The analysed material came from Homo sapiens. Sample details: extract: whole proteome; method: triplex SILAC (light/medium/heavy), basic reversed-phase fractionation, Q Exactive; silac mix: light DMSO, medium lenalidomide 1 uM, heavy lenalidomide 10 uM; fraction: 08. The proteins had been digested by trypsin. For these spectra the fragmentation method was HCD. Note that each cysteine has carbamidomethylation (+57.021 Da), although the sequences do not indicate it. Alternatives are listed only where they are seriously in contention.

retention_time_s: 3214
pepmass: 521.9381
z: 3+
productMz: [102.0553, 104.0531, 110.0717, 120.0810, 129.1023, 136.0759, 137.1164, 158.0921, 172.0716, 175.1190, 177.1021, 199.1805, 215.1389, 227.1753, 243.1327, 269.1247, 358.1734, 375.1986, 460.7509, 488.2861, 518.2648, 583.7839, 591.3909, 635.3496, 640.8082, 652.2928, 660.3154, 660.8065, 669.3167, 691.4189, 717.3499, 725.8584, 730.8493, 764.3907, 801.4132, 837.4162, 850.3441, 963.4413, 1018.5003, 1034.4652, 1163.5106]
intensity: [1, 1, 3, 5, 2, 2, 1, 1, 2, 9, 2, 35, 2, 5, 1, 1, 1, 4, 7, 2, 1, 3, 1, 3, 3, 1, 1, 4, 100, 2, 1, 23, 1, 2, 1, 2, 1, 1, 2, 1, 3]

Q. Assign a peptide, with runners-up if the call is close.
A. LIGNMDREFIAER (very strong, 99%)

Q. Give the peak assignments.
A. 102.0553 is imm(E) | 104.0531 is imm(M) | 120.0810 is imm(F) | 158.0921 is y1-NH3+ | 172.0716 is GN internal | 175.1190 is y1+ | 199.1805 is a2+ | 227.1753 is b2+ | 358.1734 is y3-NH3+ | 375.1986 is y3+ | 460.7509 is y7++ | 488.2861 is y4+ | 518.2648 is y8++ | 583.7839 is y9++ | 635.3496 is y5+ | 640.8082 is y10++ | 660.3154 is y11-H2O++ | 660.8065 is y11-NH3++ | 669.3167 is y11++ | 717.3499 is y12-NH3++ | 725.8584 is y12++ | 764.3907 is y6+ | 1018.5003 is y8-NH3+

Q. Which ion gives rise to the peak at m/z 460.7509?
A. m/z 460.7509 is assigned as y7++, that is, the last 7 residues (REFIAER), charge 2+.

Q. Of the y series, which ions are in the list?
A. y1, y3, y4, y5, y6, y7, y8, y9, y10, y11 and y12.

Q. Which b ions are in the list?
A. b2.